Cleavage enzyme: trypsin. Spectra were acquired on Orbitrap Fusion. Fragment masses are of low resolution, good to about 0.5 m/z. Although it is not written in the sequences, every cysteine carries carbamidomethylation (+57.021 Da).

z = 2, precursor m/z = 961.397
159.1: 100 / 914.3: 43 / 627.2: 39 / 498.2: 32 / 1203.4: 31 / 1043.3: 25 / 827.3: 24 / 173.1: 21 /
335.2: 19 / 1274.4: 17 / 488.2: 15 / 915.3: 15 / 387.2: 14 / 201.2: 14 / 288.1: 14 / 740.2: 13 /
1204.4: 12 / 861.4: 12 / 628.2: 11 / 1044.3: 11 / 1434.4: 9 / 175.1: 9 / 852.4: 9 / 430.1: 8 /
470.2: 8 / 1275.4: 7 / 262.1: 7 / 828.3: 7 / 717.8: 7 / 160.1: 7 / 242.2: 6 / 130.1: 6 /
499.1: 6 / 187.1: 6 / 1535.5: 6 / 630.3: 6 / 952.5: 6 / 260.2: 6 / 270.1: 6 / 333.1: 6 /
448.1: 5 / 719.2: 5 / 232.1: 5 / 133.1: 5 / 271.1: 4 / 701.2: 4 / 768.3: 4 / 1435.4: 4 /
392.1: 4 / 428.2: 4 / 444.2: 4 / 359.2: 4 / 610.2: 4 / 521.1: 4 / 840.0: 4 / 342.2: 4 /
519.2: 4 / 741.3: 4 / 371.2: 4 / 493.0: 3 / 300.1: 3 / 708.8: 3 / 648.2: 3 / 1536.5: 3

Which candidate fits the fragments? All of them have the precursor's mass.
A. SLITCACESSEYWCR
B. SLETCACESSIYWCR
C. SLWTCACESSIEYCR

Answer: C
Tally of matched b and y ions: 5 for A, 5 for B and 20 for C.

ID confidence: secure
Fragment ions: imm. W (159.1); a2 (173.1); y1 (175.1); b2 (201.2); y2 (335.2); a3 (359.2); b3 (387.2); b4-H2O (470.2); b4 (488.2); y3 (498.2); y3 iso1 (499.1); y4-NH3 (610.2); y4 (627.2); y4 iso1 (628.2); b5-H2O (630.3); b5 (648.2); b6-H2O (701.2); y11++ (717.8); b6 (719.2); y5 (740.2); y5 iso1 (741.3); y12++ (768.3); y6 (827.3); y6 iso1 (828.3); y13-H2O++ (852.4); y13++ or b7-H2O (861.4); y7 (914.3); y7 iso1 (915.3); precursor-H2O++ (952.5); y8 (1043.3); y8 iso1 (1044.3); y9 (1203.4); y9 iso1 (1204.4); y10 (1274.4); y10 iso1 (1275.4); y11 (1434.4); y11 iso1 (1435.4); y12 (1535.5); y12 iso1 (1536.5)